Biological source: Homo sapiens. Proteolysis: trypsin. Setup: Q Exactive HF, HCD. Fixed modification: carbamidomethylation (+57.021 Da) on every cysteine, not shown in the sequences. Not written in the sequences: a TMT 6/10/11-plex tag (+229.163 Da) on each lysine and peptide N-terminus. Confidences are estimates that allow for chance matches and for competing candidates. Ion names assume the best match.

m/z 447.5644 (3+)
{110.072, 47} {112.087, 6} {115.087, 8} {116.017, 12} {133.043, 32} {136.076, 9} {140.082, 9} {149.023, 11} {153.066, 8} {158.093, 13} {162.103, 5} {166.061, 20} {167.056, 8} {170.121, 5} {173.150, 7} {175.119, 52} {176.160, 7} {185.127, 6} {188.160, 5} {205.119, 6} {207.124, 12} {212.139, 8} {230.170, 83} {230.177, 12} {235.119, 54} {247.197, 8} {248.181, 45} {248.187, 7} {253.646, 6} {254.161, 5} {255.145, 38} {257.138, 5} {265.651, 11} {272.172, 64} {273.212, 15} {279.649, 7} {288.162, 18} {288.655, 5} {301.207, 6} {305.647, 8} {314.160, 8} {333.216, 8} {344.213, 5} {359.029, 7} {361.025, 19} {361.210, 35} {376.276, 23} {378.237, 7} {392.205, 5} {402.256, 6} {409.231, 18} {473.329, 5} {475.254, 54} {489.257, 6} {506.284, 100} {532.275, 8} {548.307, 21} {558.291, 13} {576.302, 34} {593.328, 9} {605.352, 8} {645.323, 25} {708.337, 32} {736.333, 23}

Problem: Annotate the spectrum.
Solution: y1 +R 175.12; y2 +P 272.17; y3 +H 409.23; y3 2+ 205.12; y4 +P 506.28; y4 2+ 253.65; y5 +V 605.35; b1 +M 361.21; b2 +N 475.25; b3 +T 576.30; b4 +C 736.33; y1-NH3 158.09; y2-H2O 254.16; y2-NH3 255.15; y3-NH3 392.21; y4-NH3 489.26; b3-H2O 558.29; a1 333.22; a3 548.31; a4 708.34; int PH-CO 207.12; int PH 235.12; H immonium 110.07; R-NH3 immonium 112.09; C(cam) immonium 133.04; intact tag 230.17

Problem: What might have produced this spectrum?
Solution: MNTCVPHPR, 99%

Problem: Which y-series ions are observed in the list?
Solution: y1, y2, y3, y4 and y5.

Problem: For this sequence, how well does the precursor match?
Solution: Calculated m/z: 447.5637; error: +1.6 ppm.

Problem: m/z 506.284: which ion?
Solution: The peak at m/z 506.284 is assigned to y4, which represents the last 4 residues (PHPR), charge 1+.